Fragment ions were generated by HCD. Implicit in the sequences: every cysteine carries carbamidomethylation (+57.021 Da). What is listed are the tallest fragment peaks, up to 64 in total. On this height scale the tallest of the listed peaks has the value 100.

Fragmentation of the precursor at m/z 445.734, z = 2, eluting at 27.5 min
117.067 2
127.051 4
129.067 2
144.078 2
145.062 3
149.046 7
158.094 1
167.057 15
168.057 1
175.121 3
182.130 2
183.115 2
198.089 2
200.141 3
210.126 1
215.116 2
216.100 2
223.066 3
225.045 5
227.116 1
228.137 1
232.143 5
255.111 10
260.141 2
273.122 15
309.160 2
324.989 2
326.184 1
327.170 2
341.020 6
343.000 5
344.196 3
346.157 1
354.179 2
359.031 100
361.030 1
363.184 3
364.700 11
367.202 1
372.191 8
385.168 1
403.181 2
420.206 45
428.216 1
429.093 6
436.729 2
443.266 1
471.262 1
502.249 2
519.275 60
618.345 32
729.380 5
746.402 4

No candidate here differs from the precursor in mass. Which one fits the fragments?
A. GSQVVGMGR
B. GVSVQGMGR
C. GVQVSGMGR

Best fit: A
How many b and y ions match? 12 for A, 5 for B and 5 for C.

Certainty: 99%
Identified fragments:
mz,ion
175.121,y1
232.143,y2
363.184,y3
420.206,y4
519.275,y5
260.141,y5²⁺
618.345,y6
746.402,y7
145.062,b2
273.122,b3
372.191,b4
471.262,b5
158.094,y1-NH3
215.116,y2-NH3
346.157,y3-NH3
403.181,y4-NH3
502.249,y5-NH3
729.380,y7-NH3
127.051,b2-H2O
255.111,b3-H2O
354.179,b4-H2O
117.067,a2
344.196,a4
443.266,a5
436.729,precursor-H2O²⁺
198.089,int(SQ-H2O)
200.141,int(QV-CO)
216.100,int(SQ)
228.137,int(QV)